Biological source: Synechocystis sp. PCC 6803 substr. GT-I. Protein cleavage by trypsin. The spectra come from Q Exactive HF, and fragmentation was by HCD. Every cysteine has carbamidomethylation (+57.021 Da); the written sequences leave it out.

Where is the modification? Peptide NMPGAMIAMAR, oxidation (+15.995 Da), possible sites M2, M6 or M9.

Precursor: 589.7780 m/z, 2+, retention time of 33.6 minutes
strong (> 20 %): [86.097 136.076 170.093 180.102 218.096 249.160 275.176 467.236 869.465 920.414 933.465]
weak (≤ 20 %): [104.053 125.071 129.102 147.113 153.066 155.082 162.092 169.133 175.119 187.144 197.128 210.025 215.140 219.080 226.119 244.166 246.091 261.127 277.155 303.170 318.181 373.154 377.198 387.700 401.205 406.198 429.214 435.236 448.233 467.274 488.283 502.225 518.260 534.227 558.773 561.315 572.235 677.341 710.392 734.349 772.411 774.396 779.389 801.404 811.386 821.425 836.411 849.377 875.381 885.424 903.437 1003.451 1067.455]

Assigned site M6: NMPGAM(+15.99)IAMAR. The assignment to M6 agrees with y3 at 377.198, y4 at 448.233 and y5 at 561.315, while the assignment to M9 does not. The fragment evidence, y9²⁺ at 467.236, y8 at 836.411 and y9 at 933.465, agrees with M6 but not with M2.

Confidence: 0.99
Explained peaks:
- L/I immonium, 86.097
- M immonium, 104.053
- y1, 175.119
- a2, 218.096
- internal-PGA, 226.119
- b2, 246.091
- internal-PGAM(+15.99), 373.154
- y3, 377.198
- y9-CH4SO²⁺, 435.236
- y4, 448.233
- y9²⁺, 467.236
- y5, 561.315
- y8-CH4SO, 772.411
- y7, 779.389
- y8, 836.411
- y9-CH4SO, 869.465
- y9, 933.465